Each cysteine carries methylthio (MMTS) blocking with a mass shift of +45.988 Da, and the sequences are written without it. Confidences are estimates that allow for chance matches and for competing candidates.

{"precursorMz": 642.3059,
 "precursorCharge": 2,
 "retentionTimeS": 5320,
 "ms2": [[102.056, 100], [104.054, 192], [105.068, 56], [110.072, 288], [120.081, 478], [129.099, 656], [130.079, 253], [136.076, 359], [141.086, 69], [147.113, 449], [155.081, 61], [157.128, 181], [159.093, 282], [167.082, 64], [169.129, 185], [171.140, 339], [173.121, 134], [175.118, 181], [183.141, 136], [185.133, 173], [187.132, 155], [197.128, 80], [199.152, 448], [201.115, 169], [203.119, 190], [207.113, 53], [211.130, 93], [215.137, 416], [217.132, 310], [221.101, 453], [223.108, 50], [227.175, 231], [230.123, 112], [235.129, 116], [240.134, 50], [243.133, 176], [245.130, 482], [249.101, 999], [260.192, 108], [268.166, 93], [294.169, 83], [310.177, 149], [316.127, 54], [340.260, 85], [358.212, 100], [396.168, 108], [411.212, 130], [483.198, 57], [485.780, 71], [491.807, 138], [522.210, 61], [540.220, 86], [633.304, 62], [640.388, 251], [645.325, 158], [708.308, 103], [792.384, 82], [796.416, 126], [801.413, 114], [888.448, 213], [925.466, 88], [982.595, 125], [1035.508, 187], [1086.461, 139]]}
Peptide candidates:
#1 [Gln->pyro-Glu]-QHFSGVSFTYK (prob. 0.99)
Matched intensity: 35%
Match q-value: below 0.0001
Observed mass: 1282.597 Da
Residues whose order the peaks leave open: Q1-H2, S7-T9
Fragment ions:
* 110.07 = immonium H
* 120.08 = immonium F
* 136.08 = immonium Y
* 147.11 = y(1)+
* 221.10 = a(2)+
* 249.10 = b(2)+
* 310.18 = y(2)+
* 396.17 = b(3)+
* 483.20 = b(4)+
* 522.21 = b(5)-H2O+
* 540.22 = b(5)+
* 633.30 = precursor-H2O++
* 645.33 = y(5)+
* 708.31 = b(7)-H2O+
* 801.41 = y(7)+
* 888.45 = y(8)+
* 1035.51 = y(9)+

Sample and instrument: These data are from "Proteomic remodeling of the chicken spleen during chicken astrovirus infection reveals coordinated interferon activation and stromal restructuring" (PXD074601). Organism: Gallus gallus. The study asks how chicken astrovirus infection, linked to white chick syndrome, changes the spleen proteome. Twenty-one-day-old specific-pathogen-free White Leghorn chickens were orally infected with the virus or given PBS, and spleens taken 4 days later were compared by label-free quantitative proteomics and integrated with earlier RNA-seq data. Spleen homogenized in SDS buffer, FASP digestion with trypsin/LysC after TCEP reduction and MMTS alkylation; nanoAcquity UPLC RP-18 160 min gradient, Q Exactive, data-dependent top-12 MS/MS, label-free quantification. Recorded for this sample: strain: specific-pathogen-free White Leghorn; material: spleen; time: 4 days post-infection. enzyme=trypsin. Measured on Q Exactive.